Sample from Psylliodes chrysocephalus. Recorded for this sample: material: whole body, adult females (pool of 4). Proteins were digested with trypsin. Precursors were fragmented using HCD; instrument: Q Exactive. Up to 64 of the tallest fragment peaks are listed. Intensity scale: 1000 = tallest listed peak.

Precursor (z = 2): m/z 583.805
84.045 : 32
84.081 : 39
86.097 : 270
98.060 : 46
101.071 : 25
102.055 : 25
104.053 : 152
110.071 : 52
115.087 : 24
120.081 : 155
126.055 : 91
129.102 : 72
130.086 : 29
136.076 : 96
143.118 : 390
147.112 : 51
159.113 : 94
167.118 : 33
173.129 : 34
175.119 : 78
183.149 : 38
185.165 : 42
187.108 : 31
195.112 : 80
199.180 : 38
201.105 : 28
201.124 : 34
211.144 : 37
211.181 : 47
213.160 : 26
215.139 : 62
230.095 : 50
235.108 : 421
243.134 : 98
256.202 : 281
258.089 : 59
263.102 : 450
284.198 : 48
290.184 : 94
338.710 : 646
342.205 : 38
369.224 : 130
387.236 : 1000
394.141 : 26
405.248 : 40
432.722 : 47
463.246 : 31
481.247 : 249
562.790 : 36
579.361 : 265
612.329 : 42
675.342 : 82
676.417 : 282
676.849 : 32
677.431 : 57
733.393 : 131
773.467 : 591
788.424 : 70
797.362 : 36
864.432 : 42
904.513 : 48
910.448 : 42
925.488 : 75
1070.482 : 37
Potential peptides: {"DFMPPPLPPR": "almost certain"}
Mods: none
Molecular formula: C55H83N13O13S
Calculated monoisotopic mass: 1165.5954 Da
Intensity explained: 62%
Backbone bonds with an ion: 6 of 9
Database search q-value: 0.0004
Neutral mass: 1165.595 Da
Annotated peaks: {"imm L/I": 86.097, "imm M": 104.053, "imm F": 120.081, "internal PP-CO": 167.118, "y1": 175.119, "internal PL-CO": 183.149, "internal PP": 195.112, "internal PL": 211.144, "a2": 235.108, "b2": 263.102, "y5(2+)": 290.184, "y6(2+)": 338.710, "y3": 369.224, "y7(2+)": 387.236, "b3": 394.141, "internal PPPL": 405.248, "y5": 579.361, "y6": 676.417, "y7": 773.467, "y8": 904.513}